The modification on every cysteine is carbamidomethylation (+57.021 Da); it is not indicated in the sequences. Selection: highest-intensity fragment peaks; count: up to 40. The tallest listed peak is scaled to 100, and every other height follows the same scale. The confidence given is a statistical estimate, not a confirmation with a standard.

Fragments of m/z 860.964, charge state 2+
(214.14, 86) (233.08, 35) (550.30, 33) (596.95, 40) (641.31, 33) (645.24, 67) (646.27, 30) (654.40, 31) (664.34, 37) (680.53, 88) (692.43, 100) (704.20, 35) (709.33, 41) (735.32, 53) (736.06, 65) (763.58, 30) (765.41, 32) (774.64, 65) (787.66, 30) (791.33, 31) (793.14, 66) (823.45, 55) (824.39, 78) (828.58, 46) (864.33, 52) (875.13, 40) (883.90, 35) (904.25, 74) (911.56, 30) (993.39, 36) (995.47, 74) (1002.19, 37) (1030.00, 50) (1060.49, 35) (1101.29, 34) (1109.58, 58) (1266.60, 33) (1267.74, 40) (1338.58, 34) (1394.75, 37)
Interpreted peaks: b2 = 214.14, y6 = 709.33, b16 2+ = 787.66, y7 = 823.45, y9 = 995.47, y12 = 1266.60, y14 = 1394.75
Peptide: VNIGAGTITANYDGVKK 90%
Elemental formula: C75H125N21O25; Calculated monoisotopic mass: 1719.9155 Da; Intensity explained: 19%; Backbone bonds with an ion: 7 of 16; Protein: Bifunctional protein GlmU (glmU, Q118R6); Observed mass: 1719.913 Da; Order not shown by the fragments: V1-N2, G4-A5, G6-I8, T9-A10, Y12-K16

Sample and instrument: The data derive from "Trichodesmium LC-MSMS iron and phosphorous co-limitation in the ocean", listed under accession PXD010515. Sample origin: Trichodesmium erythraeum IMS101. Digestion of the proteins employed trypsin. Mass spectrometer used: Orbitrap Fusion. Fragment tolerance: 0.5 m/z.